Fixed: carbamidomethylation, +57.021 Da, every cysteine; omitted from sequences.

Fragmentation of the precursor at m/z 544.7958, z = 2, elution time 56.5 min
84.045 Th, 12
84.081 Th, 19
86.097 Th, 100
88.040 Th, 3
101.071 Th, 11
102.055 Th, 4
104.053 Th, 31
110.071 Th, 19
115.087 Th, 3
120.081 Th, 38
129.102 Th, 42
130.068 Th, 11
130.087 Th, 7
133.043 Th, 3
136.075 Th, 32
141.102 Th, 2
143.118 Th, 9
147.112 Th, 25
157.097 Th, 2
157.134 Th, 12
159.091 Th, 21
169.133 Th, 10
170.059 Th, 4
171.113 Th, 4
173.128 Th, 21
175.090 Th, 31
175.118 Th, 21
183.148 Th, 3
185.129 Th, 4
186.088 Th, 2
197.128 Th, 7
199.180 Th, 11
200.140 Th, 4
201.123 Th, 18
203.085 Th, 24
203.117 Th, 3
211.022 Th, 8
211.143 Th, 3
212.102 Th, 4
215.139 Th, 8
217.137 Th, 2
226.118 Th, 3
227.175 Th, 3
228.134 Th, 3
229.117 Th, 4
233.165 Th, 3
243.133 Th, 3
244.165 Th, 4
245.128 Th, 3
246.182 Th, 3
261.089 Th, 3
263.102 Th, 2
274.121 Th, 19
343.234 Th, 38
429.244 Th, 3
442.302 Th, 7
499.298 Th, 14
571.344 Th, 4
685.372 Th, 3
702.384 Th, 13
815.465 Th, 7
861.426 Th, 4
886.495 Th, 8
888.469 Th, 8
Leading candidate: MAALMEVPVK [secure, 99%]
PTMs: none
Precursor error: +0.1 ppm
Share of listed intensity explained: 58%
Observed mass: 1087.577 Da
Ion assignments:
imm. E-H2O: 84.045
imm. K-NH3: 84.081
imm. L/I: 86.097
imm. E: 102.055
imm. M: 104.053
y1-H2O: 129.102
y1-NH3: 130.087
y1: 147.112
internal AL-CO: 157.134
internal VP-CO: 169.133
a2: 175.090
internal AL: 185.129
internal VP: 197.128
internal EV-CO: 201.123
b2: 203.085
internal EV: 229.117
y2: 246.182
internal ME: 261.089
b3: 274.121
y3: 343.234
y4: 442.302
y5: 571.344
y6: 702.384
y7: 815.465

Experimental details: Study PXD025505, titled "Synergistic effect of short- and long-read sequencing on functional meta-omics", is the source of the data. The sample: organism: human gut metagenome; material: feces; clinical group: healthy; extract: protein fraction from sequential DNA/RNA/protein extraction, in-gel tryptic digest. Digestion protease: trypsin. What were the spectra measured on? Q Exactive HF.